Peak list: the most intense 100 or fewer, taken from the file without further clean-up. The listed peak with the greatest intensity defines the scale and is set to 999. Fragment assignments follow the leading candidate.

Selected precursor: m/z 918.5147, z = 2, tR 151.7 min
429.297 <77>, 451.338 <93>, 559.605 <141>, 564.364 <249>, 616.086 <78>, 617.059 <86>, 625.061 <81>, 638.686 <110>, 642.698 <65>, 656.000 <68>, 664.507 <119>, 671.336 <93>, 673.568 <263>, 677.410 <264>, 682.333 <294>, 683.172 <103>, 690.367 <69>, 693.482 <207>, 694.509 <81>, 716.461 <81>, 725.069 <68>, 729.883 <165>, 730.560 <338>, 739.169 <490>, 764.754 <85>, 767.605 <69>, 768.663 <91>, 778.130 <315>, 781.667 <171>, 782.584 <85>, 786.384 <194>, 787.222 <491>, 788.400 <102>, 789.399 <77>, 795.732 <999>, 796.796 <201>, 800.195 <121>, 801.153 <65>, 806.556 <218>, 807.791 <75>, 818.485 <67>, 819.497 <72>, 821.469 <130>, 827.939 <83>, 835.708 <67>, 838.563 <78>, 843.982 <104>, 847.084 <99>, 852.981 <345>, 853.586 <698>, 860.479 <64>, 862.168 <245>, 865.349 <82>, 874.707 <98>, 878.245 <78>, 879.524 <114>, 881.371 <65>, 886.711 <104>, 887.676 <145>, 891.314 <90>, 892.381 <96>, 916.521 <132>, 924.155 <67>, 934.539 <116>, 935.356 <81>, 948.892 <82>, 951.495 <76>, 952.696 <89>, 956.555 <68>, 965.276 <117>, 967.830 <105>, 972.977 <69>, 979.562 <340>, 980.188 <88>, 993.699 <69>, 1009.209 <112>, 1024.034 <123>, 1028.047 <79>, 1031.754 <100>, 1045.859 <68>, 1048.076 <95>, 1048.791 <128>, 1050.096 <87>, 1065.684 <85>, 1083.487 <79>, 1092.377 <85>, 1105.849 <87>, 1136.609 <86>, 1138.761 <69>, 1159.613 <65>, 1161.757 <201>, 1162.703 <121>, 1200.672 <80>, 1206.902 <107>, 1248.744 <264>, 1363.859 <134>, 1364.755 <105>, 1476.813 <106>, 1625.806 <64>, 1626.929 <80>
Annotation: b15^2+ (852.981) | b11 (1248.744) | b6 (677.410) | b13-H2O^2+ (729.883) | b8-H2O (916.521) | b8 (934.539) | b13 (1476.813) | b15-H2O^2+ (843.982) | b7-H2O (788.400) | b7-H2O iso1 (789.399) | y10 (1159.613)
Proposed peptide: LPPQQIEKNLSDLIDL
Match confidence: 60%
Other contenders: none of these, 40%
Neutral mass: 1835.015 Da

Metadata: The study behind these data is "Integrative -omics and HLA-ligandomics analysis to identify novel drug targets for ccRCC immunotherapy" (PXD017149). Organism(s): Homo sapiens. Sample details: material: tumor tissue; clinical group: clear cell renal cell carcinoma; extract: HLA class II peptides (Tü39 and L243 immunoprecipitation). Was there a digestion step? No, the peptides were measured without protease treatment. Acquired on LTQ Orbitrap with CID.